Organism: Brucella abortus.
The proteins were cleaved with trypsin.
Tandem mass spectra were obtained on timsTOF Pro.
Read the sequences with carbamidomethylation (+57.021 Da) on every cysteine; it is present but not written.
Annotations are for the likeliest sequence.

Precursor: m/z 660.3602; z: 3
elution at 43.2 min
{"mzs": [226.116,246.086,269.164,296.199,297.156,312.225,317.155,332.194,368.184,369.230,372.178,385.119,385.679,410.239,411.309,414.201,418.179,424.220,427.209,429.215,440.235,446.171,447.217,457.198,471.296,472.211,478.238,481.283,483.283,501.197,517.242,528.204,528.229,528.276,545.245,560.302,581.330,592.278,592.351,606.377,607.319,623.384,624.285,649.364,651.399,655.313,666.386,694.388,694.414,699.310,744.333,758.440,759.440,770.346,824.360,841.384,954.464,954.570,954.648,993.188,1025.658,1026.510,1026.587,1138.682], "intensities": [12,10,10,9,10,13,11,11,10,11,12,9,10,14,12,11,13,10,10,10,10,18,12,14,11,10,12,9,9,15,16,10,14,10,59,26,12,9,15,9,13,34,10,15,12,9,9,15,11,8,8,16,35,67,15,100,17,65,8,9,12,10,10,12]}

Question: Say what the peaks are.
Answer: [(332.194, "y3"), (447.217, "y4"), (560.302, "y5"), (758.440, "y7"), (954.570, "y9"), (1138.682, "y11"), (446.171, "b4"), (545.245, "b5"), (770.346, "b8"), (841.384, "b9"), (954.464, "b10"), (429.215, "y4-H2O"), (528.204, "b5-NH3"), (624.285, "b6-H2O"), (824.360, "b9-NH3"), (517.242, "a5"), (226.116, "internal-PAG"), (296.199, "internal-PVV"), (297.156, "internal-PAGA"), (312.225, "internal-VVL"), (410.239, "internal-PAGAI")]

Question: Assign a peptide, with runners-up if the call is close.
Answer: AEMNVPAGAIAPVVVLDANK (near certain, 99%)

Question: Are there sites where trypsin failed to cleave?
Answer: There are none.

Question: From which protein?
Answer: Valine--tRNA ligase (valS, Q57DG5), residues 772 to 791.

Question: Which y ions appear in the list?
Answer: y3, y4, y5, y7, y9 and y11.

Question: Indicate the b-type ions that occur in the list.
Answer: b4, b5, b8, b9 and b10.